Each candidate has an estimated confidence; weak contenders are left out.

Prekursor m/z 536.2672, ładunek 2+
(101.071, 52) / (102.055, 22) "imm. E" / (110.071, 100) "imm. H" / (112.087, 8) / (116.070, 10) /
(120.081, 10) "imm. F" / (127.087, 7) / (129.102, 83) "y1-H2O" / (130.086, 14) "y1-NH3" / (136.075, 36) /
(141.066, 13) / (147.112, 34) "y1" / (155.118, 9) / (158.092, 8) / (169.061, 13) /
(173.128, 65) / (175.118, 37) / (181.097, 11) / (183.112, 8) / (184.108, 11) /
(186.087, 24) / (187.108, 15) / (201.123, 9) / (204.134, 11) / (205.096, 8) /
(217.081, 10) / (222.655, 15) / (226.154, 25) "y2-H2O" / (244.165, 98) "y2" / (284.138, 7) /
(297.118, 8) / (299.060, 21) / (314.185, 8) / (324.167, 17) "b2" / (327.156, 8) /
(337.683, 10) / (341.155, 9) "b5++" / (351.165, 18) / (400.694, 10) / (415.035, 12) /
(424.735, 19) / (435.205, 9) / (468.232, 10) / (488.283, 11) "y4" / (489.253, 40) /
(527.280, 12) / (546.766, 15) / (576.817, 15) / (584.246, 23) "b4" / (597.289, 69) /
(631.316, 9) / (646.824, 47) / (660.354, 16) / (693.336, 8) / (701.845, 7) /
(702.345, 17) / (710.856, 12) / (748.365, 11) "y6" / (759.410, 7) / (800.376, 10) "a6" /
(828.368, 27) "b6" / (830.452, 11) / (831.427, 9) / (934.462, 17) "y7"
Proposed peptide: HK(+58.01)EMPFPK
Conf.: likely
Measured neutral mass: 1070.520 Da

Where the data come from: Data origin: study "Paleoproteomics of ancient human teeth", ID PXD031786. Organism(s): Homo sapiens. Recorded for this sample: material: ancient tooth. The protein sample was treated with trypsin for digestion. Instrument | Orbitrap Exploris 480.